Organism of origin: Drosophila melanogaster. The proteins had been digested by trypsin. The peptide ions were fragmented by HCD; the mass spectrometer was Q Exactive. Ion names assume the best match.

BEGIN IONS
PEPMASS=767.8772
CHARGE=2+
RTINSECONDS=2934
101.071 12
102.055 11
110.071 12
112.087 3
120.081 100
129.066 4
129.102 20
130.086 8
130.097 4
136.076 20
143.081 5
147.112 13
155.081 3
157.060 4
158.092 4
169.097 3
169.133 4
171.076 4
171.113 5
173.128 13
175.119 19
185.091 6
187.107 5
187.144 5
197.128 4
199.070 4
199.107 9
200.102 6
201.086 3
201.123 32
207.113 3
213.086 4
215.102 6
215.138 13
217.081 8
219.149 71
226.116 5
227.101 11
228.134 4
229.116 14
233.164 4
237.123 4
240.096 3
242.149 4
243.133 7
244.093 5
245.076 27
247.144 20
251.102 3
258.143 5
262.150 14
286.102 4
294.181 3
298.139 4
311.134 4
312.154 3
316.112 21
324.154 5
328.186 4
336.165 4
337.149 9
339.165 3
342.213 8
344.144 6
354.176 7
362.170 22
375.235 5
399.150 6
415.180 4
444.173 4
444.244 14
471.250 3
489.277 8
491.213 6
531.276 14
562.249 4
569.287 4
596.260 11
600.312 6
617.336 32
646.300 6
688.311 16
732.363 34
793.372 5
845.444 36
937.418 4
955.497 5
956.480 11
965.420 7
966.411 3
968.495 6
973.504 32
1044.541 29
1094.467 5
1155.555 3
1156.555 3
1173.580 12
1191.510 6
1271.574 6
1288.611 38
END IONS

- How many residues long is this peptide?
  Length: 13 residues.

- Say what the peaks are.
  101.07 (Imm-Q), 102.06 (Imm-E), 112.09 (Imm-R-NH3), 120.08 (Imm-F), 158.09 (y(1)-NH3), 173.13 (IS-CO internal), 175.12 (y(1)), 187.11 (VD-CO internal), 200.10 (AQ internal), 201.09 (EA internal), 201.12 (IS internal), 215.10 (VD internal), 217.08 (DE-CO internal), 219.15 (a(2)), 228.13 (NI internal), 229.12 (LD internal), 242.15 (QL internal), 244.09 (DQ internal), 245.08 (DE internal), 247.14 (b(2)), 262.15 (y(2)), 316.11 (DEA internal), 344.14 (VDE internal), 362.17 (b(3)), 375.24 (y(3)), 415.18 (VDEA internal), 444.17 (DEAQ internal), 489.28 (y(4)), 491.21 (b(4)), 562.25 (b(5)), 600.31 (y(5)-NH3), 617.34 (y(5)), 732.36 (y(6)), 845.44 (y(7)), 955.50 (y(8)-H2O), 956.48 (y(8)-NH3), 973.50 (y(8)), 1044.54 (y(9)), 1156.56 (y(10)-NH3), 1173.58 (y(10)), 1271.57 (y(11)-NH3), 1288.61 (y(11))

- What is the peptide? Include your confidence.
  FVDEAQLDQNISR
Confidence in the match: 99%

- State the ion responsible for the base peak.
  What appears at m/z 120.081 is Imm-F, namely the immonium ion of phenylalanine.